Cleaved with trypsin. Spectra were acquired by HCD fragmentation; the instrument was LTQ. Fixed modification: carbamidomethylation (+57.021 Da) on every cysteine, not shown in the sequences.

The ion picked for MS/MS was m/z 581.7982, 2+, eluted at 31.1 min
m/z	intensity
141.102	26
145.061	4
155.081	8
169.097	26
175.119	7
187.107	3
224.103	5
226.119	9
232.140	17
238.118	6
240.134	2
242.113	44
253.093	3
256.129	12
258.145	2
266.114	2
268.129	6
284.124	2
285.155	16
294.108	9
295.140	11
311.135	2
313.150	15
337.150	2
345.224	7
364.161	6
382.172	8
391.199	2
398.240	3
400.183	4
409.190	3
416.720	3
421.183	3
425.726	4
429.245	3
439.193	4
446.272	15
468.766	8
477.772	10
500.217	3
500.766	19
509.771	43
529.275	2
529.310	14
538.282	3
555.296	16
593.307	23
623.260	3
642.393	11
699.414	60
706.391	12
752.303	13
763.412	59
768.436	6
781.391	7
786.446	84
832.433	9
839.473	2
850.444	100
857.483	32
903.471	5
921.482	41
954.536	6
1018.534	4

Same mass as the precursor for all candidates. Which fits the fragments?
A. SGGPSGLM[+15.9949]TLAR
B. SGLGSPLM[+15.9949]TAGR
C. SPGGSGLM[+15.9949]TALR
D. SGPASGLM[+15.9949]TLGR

The answer is D, SGPASGLM[+15.9949]TLGR. How many b and y ions match? 5 for A, 7 for B, 4 for C and 17 for D.

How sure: almost certain, 99%
Interpreted peaks: 141.102 internal PA-CO, 145.061 b2, 155.081 internal GP, 169.097 internal PA, 175.119 y1, 224.103 b3-H2O, 226.119 internal GPA, 232.140 y2, 238.118 internal PAS-H2O, 240.134 internal SGL-H2O, 242.113 b3, 256.129 internal PAS, 258.145 internal SGL, 285.155 a4, 295.140 b4-H2O, 313.150 b4, 345.224 y3, 382.172 b5-H2O, 400.183 b5, 416.720 y8-H2O++, 425.726 y8++, 429.245 y4-NH3, 439.193 b6-H2O, 446.272 y4, 477.772 y10-CH4SO++, 500.766 y10-H2O++, 509.771 y10++, 529.275 y11-H2O++, 529.310 y5-CH4SO, 538.282 y11++, 593.307 y5, 642.393 y6-CH4SO, 699.414 y7-CH4SO, 706.391 y6, 763.412 y7, 786.446 y8-CH4SO, 832.433 y8-H2O, 850.444 y8, 857.483 y9-CH4SO, 903.471 y9-H2O, 921.482 y9, 954.536 y10-CH4SO, 1018.534 y10